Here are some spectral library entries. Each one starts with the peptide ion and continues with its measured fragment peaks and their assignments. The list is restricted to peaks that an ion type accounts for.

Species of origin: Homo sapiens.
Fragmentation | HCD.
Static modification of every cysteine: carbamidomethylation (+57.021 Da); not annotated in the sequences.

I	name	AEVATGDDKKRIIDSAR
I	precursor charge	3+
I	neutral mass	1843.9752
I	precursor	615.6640
- [102.055, 0.23] = Imm-E
- [112.087, 0.02] = Imm-R-NH3
- [143.117, 0.09] = int(VA-CO)
- [171.112, 0.05] = int(VA)
- [173.091, 0.52] = a2
- [175.117, 0.15] = y1
- [201.086, 0.91] = b2
- [272.159, 0.03] = a3
- [300.154, 0.28] = b3
- [333.186, 0.41] = y3
- [371.191, 0.05] = b4
- [448.211, 0.02] = y4
- [515.946, 0.15] = y14^3
- [543.839, 0.26] = y9^2
- [548.969, 0.19] = y15^3
- [586.302, 0.03] = b11^2
- [591.983, 0.04] = y16^3
- [601.353, 0.23] = y10^2
- [609.993, 0.02] = parent-NH3^3
- [674.375, 0.03] = y6
- [687.374, 0.34] = y12^2
- [729.387, 0.04] = y13-NH3^2
- [737.898, 0.66] = y13^2
- [764.412, 0.20] = y14-H2O^2
- [764.900, 0.10] = y14-NH3^2
- [773.416, 1.00] = y14^2
- [813.945, 0.10] = y15-H2O^2
- [814.435, 0.08] = y15-NH3^2
- [822.951, 0.57] = y15^2
Estimated probability: 0.99

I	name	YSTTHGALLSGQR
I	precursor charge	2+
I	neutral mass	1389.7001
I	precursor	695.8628
- [110.072, 0.13] = Imm-H
- [136.076, 0.08] = Imm-Y
- [175.120, 0.09] = y1
- [195.089, 0.02] = int(HG)
- [223.109, 0.03] = a2
- [233.093, 0.02] = b2-H2O
- [239.116, 0.04] = int(TH)
- [251.103, 0.04] = b2
- [266.126, 0.02] = int(HGA)
- [286.155, 0.02] = y2-NH3
- [296.136, 0.03] = int(THG)
- [334.142, 0.10] = b3-H2O
- [360.200, 0.12] = y3
- [430.204, 0.02] = y4-NH3
- [435.185, 0.03] = b4-H2O
- [447.233, 0.19] = y4
- [469.763, 0.62] = y9^2
- [520.289, 0.21] = y10^2
- [560.319, 0.18] = y5
- [561.805, 0.04] = y11-H2O^2
- [562.261, 0.15] = a5
- [570.811, 0.19] = y11^2
- [572.248, 0.10] = b5-H2O
- [590.260, 0.09] = b5
- [614.331, 0.16] = y12^2
- [647.282, 0.04] = b6
- [673.401, 0.23] = y6
- [686.857, 0.21] = parent-H2O^2
- [718.324, 0.10] = b7
- [744.438, 0.21] = y7
- [801.461, 1.00] = y8
- [831.406, 0.03] = b8
- [938.515, 0.48] = y9
- [1039.568, 0.10] = y10
Estimated probability: 0.99